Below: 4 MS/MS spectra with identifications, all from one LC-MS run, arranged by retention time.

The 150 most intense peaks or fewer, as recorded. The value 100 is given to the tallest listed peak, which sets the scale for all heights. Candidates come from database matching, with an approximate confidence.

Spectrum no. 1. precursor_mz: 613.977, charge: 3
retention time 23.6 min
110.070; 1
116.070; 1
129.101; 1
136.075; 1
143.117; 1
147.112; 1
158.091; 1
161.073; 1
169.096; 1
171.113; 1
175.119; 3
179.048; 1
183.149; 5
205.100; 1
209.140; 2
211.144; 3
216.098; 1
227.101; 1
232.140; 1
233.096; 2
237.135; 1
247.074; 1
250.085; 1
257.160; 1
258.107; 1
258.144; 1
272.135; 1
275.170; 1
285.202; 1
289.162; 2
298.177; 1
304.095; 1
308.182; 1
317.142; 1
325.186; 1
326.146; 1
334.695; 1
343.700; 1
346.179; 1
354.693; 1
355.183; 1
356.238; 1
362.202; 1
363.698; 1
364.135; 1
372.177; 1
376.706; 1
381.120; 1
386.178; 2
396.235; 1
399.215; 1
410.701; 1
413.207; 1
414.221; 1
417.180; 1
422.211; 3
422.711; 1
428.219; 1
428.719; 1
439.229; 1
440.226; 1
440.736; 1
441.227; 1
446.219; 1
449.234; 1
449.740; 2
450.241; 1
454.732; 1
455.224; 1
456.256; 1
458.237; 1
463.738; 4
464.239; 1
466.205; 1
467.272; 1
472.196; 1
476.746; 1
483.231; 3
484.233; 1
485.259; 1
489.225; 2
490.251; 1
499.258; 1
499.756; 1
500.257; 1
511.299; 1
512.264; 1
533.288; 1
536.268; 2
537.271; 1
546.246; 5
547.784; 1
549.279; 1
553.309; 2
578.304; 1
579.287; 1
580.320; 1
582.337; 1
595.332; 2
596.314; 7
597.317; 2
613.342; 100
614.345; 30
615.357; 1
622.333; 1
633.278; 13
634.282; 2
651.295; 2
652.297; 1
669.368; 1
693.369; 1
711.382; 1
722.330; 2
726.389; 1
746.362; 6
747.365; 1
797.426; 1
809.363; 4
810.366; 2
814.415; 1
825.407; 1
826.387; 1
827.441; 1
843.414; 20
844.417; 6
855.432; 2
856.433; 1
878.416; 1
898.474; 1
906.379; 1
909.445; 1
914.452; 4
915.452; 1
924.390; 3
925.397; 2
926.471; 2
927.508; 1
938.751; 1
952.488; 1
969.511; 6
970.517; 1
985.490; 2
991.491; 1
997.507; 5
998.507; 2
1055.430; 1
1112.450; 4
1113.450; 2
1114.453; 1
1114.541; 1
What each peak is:
mz,ion
175.12,y1+ +R
232.14,y2+ +G
489.23,y4+ +PC[Carbamidomethyl]
546.25,y5+ +G
633.28,y6+ +S
317.14,y6++
746.36,y7+ +L
843.41,y8+ +P
422.21,y8++
914.45,y9+ +A
985.49,y10+ +A
1114.54,y11+ +E
285.20,b2+ +RK
511.30,b4+ +PE
726.39,b6+ +SQ
363.70,b6++
855.43,b7+ +E
428.22,b7++
926.47,b8+ +A
463.74,b8++
997.51,b9+ +A
499.26,b9++
547.78,b10++ +P
158.09,y1-NH3+
472.20,y4-NH3+
825.41,y8-H2O+
826.39,y8-NH3+
413.21,y8-H2O++
580.32,b5-H2O+
354.69,b6-H2O++
355.18,b6-NH3++
909.45,b8-NH3+
454.73,b8-H2O++
455.22,b8-NH3++
490.25,b9-H2O++
827.44,a7+
898.47,a8+
969.51,a9+
169.10,internal AP
183.15,internal PL-CO
211.14,internal PL
216.10,internal SQ
227.10,internal PE
258.11,internal QE
258.14,internal LSG
298.18,internal PLS
422.71,y8++ 13C
428.72,b7++ 13C
464.24,b8++ 13C
499.76,b9++ 13C
500.26,b9++ 13C2
634.28,y6+ 13C
747.37,y7+ 13C
844.42,y8+ 13C
856.43,b7+ 13C
915.45,y9+ 13C
970.52,a9+ 13C
998.51,b9+ 13C
Candidate peptides:
1. RKPESQEAAPLSGPC[Carbamidomethyl]GR (99%)

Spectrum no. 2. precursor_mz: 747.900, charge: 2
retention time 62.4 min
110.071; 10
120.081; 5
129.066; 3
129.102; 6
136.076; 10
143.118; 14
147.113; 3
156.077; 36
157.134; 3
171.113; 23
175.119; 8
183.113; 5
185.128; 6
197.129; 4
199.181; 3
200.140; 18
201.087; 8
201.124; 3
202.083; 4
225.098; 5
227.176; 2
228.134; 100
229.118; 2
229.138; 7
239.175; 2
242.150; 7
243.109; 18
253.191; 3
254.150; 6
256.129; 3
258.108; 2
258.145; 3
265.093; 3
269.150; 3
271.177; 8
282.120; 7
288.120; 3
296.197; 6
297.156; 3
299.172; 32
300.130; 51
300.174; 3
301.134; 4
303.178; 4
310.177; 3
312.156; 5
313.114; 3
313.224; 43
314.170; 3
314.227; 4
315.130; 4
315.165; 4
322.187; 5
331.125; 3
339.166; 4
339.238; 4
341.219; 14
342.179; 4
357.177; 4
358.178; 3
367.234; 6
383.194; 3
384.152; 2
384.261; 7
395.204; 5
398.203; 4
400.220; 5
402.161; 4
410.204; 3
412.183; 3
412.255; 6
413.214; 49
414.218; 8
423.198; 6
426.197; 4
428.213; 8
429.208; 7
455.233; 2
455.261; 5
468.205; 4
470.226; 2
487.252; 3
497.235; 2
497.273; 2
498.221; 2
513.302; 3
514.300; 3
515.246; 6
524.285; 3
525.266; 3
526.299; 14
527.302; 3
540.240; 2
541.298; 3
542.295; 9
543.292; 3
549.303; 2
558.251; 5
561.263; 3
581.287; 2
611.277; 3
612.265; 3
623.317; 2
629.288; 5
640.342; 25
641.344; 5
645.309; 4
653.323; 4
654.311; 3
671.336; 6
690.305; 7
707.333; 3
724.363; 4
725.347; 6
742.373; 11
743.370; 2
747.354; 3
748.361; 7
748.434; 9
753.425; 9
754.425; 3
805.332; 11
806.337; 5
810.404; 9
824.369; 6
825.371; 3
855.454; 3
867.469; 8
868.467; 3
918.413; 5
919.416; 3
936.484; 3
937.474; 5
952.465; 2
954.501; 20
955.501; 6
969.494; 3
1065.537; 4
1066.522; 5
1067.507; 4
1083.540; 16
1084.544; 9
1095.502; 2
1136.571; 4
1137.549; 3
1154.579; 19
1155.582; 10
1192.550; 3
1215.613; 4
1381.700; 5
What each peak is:
mz,ion
156.08,y1+ +H
243.11,y2+ +S
300.13,y3+ +G
413.21,y4+ +I
526.30,y5+ +I
640.34,y6+ +N
753.43,y7+ +I
867.47,y8+ +N
954.50,y9+ +S
1083.54,y10+ +E
1154.58,y11+ +A
1381.70,y14+ +GGL
171.11,b2+ +IG
228.13,b3+ +G
341.22,b4+ +L
412.26,b5+ +A
541.30,b6+ +E
742.37,b8+ +SN
855.45,b9+ +I
969.49,b10+ +N
225.10,y2-H2O+
282.12,y3-H2O+
395.20,y4-H2O+
623.32,y6-NH3+
936.48,y9-H2O+
937.47,y9-NH3+
1066.52,y10-NH3+
1136.57,y11-H2O+
1137.55,y11-NH3+
724.36,b8-H2O+
725.35,b8-NH3+
952.47,b10-NH3+
143.12,a2+
200.14,a3+
313.22,a4+
384.26,a5+
513.30,a6+
157.13,internal LA-CO
185.13,internal LA
199.18,internal II-CO
201.09,internal AE
202.08,internal SN
227.18,internal II
242.15,internal GLA
258.15,internal IGS
288.12,internal AES
297.16,internal SNI-H2O
299.17,internal GGLA
313.11,internal ESN-H2O
314.17,internal LAE
315.17,internal SNI
331.13,internal ESN
342.18,internal NIN
402.16,internal AESN
429.21,internal SNIN
455.26,internal NINI
110.07,immonium H
229.14,b3+ 13C
300.17,internal GGLA 13C
301.13,y3+ 13C
314.23,a4+ 13C
414.22,y4+ 13C
527.30,y5+ 13C
641.34,y6+ 13C
743.37,b8+ 13C
754.43,y7+ 13C
868.47,y8+ 13C
955.50,y9+ 13C
1084.54,y10+ 13C
1155.58,y11+ 13C
Candidate peptides:
1. IGGLAESNINIIGSH (99%)

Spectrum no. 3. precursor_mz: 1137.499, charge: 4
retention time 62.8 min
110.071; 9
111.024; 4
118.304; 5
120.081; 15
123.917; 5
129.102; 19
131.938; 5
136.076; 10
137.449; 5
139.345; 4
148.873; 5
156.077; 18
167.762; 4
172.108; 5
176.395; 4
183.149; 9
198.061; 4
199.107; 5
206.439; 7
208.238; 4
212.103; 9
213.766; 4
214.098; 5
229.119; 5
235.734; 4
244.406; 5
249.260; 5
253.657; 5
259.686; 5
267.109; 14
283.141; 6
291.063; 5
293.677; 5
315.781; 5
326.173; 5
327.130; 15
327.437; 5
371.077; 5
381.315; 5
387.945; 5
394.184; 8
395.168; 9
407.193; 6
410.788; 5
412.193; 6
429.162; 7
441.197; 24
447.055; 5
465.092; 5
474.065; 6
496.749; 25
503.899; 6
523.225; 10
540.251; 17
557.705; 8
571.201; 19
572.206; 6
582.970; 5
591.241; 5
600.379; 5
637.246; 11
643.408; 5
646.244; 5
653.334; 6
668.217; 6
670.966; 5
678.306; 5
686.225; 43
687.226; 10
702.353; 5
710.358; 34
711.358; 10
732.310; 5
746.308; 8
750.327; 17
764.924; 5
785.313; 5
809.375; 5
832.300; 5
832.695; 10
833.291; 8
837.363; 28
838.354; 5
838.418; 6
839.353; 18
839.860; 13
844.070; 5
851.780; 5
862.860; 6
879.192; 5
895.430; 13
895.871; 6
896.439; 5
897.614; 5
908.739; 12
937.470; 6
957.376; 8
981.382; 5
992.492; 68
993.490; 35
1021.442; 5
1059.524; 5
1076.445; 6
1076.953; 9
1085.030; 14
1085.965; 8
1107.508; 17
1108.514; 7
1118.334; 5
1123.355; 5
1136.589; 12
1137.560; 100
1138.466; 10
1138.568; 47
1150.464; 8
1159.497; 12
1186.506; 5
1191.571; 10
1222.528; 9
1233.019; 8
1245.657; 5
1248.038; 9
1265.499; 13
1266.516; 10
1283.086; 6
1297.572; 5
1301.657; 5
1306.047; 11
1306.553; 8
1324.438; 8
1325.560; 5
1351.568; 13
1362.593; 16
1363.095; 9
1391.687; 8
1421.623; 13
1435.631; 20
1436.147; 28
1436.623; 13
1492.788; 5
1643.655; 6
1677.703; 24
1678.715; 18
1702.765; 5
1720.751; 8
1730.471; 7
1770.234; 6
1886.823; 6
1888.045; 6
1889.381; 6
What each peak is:
mz,ion
156.08,y1+ +H
412.19,y3+ +QQ
540.25,y4+ +Q
653.33,y5+ +I
710.36,y6+ +G
838.42,y7+ +Q
895.43,y8+ +G
992.49,y9+ +P
496.75,y9++
1107.51,y10+ +D
1222.53,y11+ +D
1351.57,y12+ +E
1677.70,y15+ +PND
839.35,y15++
407.19,b3+ +KYD
637.25,b5+ +DD
750.33,b6+ +I
837.36,b7+ +S
1021.44,b9+ +PS
1150.46,b10+ +E
1265.50,b11+ +D
862.86,b15++
1248.04,b22++
1435.63,b25++ +DLF
1720.75,b30++
267.11,y2-NH3+
394.18,y3-H2O+
395.17,y3-NH3+
523.23,y4-NH3+
732.31,b6-H2O+
746.31,b13-NH3++
1076.45,b19-H2O++
1076.95,b19-NH3++
212.10,internal PN
229.12,internal DI
283.14,internal PGQ
327.13,internal PND
429.16,internal PSED
441.20,internal PLDD
571.20,internal PNDED
686.23,internal PNDEDD
110.07,immonium H
120.08,immonium F
136.08,immonium Y
572.21,internal PNDED 13C
687.23,internal PNDEDD 13C
711.36,y6+ 13C
839.86,y15++ 13C
896.44,y8+ 13C
993.49,y9+ 13C
1108.51,y10+ 13C
1678.72,y15+ 13C
Candidate peptides:
1. KYDDDISPSEDKDTDSTKEPLDDLFPNDEDDPGQGIQQQH (99%)

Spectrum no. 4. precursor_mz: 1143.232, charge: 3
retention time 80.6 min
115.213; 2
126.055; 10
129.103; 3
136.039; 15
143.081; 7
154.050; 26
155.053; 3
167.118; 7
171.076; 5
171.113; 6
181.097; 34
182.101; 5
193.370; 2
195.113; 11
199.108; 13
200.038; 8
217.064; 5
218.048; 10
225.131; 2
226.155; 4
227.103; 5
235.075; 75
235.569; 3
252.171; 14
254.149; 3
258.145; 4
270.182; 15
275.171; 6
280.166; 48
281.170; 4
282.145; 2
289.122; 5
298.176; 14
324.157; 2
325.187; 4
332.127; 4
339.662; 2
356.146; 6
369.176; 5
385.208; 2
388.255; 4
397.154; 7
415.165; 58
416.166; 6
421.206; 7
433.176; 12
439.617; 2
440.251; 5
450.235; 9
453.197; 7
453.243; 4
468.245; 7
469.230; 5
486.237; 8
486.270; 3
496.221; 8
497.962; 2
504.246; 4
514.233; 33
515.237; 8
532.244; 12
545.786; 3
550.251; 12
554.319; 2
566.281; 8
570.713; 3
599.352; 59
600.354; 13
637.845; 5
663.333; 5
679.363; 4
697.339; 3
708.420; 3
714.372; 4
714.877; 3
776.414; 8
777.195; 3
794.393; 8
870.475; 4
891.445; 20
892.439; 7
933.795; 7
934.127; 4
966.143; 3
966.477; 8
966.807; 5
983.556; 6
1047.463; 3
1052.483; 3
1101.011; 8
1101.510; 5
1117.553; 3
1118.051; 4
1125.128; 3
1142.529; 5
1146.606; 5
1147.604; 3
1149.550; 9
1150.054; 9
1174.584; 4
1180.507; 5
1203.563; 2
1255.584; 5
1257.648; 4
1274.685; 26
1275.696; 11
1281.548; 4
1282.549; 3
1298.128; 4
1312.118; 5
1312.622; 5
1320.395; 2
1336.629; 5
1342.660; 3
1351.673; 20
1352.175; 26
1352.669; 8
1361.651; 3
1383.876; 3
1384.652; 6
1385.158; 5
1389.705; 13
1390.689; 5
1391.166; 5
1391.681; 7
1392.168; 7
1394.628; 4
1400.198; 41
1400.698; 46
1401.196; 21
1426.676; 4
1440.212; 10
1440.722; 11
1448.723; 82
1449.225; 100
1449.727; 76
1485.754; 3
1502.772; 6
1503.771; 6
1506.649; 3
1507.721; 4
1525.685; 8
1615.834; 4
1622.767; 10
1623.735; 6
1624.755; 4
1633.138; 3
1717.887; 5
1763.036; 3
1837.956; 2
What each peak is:
mz,ion
275.17,y2+ +QK
388.26,y3+ +L
599.35,y5+ +PN
714.37,y6+ +D
870.48,y7+ +R
983.56,y8+ +L
1274.69,y10+ +QY
637.85,y10++
1389.71,y11+ +D
1117.55,y18++
1351.67,y22++
1400.20,y23++ +P
1448.72,y24++ +P
235.08,b2+ +SM[Oxidation]
332.13,b3+ +P
433.18,b4+ +T
532.24,b5+ +V
129.10,y1-H2O+
258.15,y2-NH3+
1257.65,y10-NH3+
1485.75,y12-NH3+
1342.66,y22-H2O++
1440.21,y24-NH3++
171.08,b2-CH4SO+
217.06,b2-H2O+
369.18,b4-CH4SO+
415.17,b4-H2O+
468.25,b5-CH4SO+
514.23,b5-H2O+
504.25,a5+
167.12,internal PP-CO
171.11,internal PT-CO
181.10,internal PT-H2O
195.11,internal PP
199.11,internal PT
227.10,internal PE
280.17,internal PTV-H2O
298.18,internal PTV
324.16,internal PPE
325.19,internal PNL
356.15,internal PEE
421.21,internal PPPE
453.20,internal PPEE
453.24,internal PNLQ
469.23,internal PEEL
550.25,internal PPPEE
566.28,internal PPEEL
663.33,internal PPPEEL
679.36,internal PPEELL
697.34,internal PEELLD
182.10,internal PT-H2O 13C
281.17,internal PTV-H2O 13C
416.17,b4-H2O+ 13C
515.24,b5-H2O+ 13C
600.35,y5+ 13C
1118.05,y18++ 13C
1275.70,y10+ 13C
1352.18,y22++ 13C
1352.67,y22++ 13C2
1400.70,y23++ 13C
1401.20,y23++ 13C2
1440.72,y24-NH3++ 13C
1449.23,y24++ 13C
1449.73,y24++ 13C2
Candidate peptides:
1. SM[Oxidation]PTVPPPEELLDC[Carbamidomethyl]ETLIDQYLRDPNLQK (99%)

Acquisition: Taxon: Homo sapiens. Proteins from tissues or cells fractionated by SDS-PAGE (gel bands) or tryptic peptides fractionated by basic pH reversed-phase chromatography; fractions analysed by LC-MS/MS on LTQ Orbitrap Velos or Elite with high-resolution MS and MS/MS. Conditions of this sample: clinical group: histologically normal; time: adult; material: testis; extract: basic reversed-phase peptide fractionation; method: basic reversed-phase fractionation, LTQ Orbitrap Elite; fraction: 17. Note that fragmentation was by HCD.